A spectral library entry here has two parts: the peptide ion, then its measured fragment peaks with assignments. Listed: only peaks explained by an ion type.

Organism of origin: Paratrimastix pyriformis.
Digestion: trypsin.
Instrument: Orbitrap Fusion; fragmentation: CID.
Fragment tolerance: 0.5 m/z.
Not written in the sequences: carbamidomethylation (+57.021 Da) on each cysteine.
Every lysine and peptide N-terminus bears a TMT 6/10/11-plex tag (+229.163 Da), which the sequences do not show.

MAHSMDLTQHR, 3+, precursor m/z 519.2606
175.2	9	y1
329.0	11	b4^2
376.3	9	y6-H2O^2
432.2	14	b2
451.8	34	b6^2
494.3	14	y8^2
499.4	17	b7-H2O^2
513.3	100	parent-H2O^3
541.3	12	y4
550.0	8	b8-H2O^2
691.2	12	b10^2
Match probability: 99%